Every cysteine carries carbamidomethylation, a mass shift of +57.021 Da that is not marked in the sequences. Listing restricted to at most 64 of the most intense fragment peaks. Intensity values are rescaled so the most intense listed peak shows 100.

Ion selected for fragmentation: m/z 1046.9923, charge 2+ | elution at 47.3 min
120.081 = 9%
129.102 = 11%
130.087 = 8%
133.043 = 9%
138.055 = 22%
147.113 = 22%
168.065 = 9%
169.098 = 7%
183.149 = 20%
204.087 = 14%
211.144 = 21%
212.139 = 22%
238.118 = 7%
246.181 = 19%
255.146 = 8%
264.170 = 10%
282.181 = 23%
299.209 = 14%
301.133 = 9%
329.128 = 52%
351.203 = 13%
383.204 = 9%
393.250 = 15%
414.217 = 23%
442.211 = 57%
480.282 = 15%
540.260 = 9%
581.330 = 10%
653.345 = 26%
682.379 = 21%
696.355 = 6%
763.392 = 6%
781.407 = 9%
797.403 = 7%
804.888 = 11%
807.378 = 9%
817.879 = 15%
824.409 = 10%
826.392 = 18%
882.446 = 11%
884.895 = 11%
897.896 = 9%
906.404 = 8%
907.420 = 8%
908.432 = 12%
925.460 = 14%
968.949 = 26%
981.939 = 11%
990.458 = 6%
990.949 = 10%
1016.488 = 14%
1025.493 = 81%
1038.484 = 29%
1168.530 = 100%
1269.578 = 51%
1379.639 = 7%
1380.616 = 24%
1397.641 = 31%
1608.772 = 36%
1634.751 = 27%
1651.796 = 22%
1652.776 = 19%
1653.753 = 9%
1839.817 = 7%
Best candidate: LPACPR(+0.98)QTPNCDTTSFVK, fairly high
Mods: citrullination on R6
Molecular formula: C88H141N25O30S2
Calculated monoisotopic mass: 2091.9718 Da
Mass error: -0.8 ppm
Matched intensity: 64%
Cleavages seen: 14 of 17
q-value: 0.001
Protein: Complement component c3-1 (C3, F8R8R0)
Protein's organism: Dicentrarchus labrax
Precursor neutral mass: 2091.970 Da
Residues the ladder does not order: P5-R6, P9-C11
Fragment ions:
120.081: F immonium
129.102: y(1)-H2O
130.087: y(1)-NH3
133.043: C(cam) immonium
147.113: y(1)
169.098: PA internal
183.149: a(2)
211.144: b(2)
246.181: y(2)
255.146: PR(+0.98) internal
264.170: b(3)-H2O
282.181: b(3)
329.128: PAC internal
383.204: PR(+0.98)Q internal
393.250: y(3)
414.217: a(4)
442.211: b(4)
480.282: y(4)
581.330: y(5)
682.379: y(6)
696.355: b(6)
797.403: y(7)
807.378: b(7)-NH3
817.879: y(14)-NH3^2
824.409: b(7)
826.392: y(14)^2
897.896: y(15)-NH3^2
906.404: y(15)^2
908.432: b(8)-NH3
925.460: b(8)
981.939: y(17)-NH3^2
990.458: y(17)^2
1038.484: precursor-NH3^2
1168.530: y(10)
1269.578: y(11)
1379.639: y(12)-H2O
1380.616: y(12)-NH3
1397.641: y(12)
1634.751: y(14)-NH3

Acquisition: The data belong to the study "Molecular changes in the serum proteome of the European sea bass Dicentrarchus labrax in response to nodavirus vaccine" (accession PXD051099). Sample source (organism): Dicentrarchus labrax. Sample details: material: blood serum. Peptides were produced with trypsin as the protease. Instrument for these spectra: Orbitrap Exploris 480.